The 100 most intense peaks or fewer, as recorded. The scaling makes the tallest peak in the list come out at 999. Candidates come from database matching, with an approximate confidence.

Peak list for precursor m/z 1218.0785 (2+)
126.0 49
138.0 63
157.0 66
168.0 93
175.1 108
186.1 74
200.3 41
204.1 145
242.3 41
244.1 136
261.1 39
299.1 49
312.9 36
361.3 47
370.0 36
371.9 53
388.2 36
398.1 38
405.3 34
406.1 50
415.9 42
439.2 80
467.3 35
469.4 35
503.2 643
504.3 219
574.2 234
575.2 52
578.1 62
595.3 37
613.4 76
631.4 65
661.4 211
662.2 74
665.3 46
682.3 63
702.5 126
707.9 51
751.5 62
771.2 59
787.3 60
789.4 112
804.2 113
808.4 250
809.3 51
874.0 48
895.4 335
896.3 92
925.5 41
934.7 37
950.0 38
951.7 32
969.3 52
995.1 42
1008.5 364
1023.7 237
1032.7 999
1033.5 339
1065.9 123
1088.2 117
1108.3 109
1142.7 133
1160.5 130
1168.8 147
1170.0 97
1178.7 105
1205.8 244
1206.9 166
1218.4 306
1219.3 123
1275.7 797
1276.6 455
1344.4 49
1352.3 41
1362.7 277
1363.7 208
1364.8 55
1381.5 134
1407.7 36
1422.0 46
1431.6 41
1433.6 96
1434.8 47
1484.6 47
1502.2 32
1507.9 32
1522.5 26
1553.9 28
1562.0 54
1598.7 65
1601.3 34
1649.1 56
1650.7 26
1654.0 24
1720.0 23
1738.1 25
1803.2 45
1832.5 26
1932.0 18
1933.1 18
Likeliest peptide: AGDQPGSSSSQASPGLLSFSAPSGSR (0.99)
PTMs: none
Theoretical neutral mass: 2434.1361 Da
Explained intensity: 57%
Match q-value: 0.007
Species: Mus musculus
Observed mass: 2434.142 Da
Order not fixed by the main ion series: A1-D3, P5-S7, S10-Q11, G15-L16, S23-S25
Matched peaks: y1-H2O+ (157.0), y1+ (175.1), b3+ (244.1), y4-H2O+ (388.2), y4+ (406.1), y5+ (503.2), y5+ 13C (504.3), y6+ (574.2), y6+ 13C (575.2), b7-H2O+ (595.3), b7+ (613.4), y7+ (661.4), y7+ 13C (662.2), b8-H2O+ (682.3), b9+ (787.3), y8+ (808.4), y8+ 13C (809.3), y9+ (895.4), y9+ 13C (896.3), y10+ (1008.5), y22-H2O++ (1023.7), y22++ (1032.7), b13+ (1160.5), y12+ (1178.7), y13+ (1275.7), y13+ 13C (1276.6), y14+ (1362.7), y14+ 13C (1363.7), y15+ (1433.6), y15+ 13C (1434.8)

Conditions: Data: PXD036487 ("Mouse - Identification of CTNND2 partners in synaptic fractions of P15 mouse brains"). Organism: Mus musculus. Recorded for this sample: strain: Swiss; material: brain synaptic membrane fraction; time: postnatal day 15. Proteins were proteolysed with trypsin. Instrument used: Orbitrap Fusion. Fragmentation used: HCD. The fragment scans are low resolution (about ±0.5 m/z).